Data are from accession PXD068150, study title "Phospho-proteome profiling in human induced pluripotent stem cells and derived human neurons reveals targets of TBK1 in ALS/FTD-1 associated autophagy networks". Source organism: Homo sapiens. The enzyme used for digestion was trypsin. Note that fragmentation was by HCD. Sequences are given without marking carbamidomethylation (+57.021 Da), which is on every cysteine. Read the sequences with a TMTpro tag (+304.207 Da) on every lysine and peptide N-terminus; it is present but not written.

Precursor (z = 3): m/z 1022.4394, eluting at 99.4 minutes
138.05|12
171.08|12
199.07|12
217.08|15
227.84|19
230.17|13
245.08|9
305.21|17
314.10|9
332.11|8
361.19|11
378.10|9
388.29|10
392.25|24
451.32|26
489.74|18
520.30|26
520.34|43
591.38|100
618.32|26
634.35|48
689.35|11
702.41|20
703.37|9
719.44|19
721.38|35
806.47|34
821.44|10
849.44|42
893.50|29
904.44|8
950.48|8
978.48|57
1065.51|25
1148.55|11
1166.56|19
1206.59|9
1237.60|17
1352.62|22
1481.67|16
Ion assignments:
451.32: y(1) +K
618.32: y(2) +S[Phospho]
689.35: y(3) +A
904.44: y(5) +SQ
392.25: b(1) +S
520.30: b(2) +Q
634.35: b(3) +N
721.38: b(4) +S
849.44: b(5) +Q
978.48: b(6) +E
1065.51: b(7) +S
1166.56: b(8) +T
1237.60: b(9) +A
1352.62: b(10) +D
1481.67: b(11) +E
520.34: y(2)-98
591.38: y(3)-98
719.44: y(4)-98
806.47: y(5)-98
893.50: y(6)-98
703.37: b(4)-18
1148.55: b(8)-18
821.44: a(5)
950.48: a(6)
199.07: internal-ES-18
217.08: internal-ES
245.08: internal-DE
314.10: internal-DES-18
332.11: internal-DES
378.10: internal-DDM[Oxidation]
305.21: cleaved tag
Peptide matches: {"SQNSQESTADESEDDM[Oxidation]SSQAS[Phospho]K": 0.99}
Molecular formula: C104[13C]14H192N29[15N]4O57PS | Theoretical neutral mass: 3064.2949 Da | Precursor mass error: +0.5 ppm | Share of listed intensity explained: 86% | Bond coverage: 15 of 21 | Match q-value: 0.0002 | From protein: Fanconi anemia group D2 protein (FANCD2, Q9BXW9) | Species: Homo sapiens | Measured neutral mass: 3064.296 Da | Stretches of unproven order: S12-S17, S18-Q19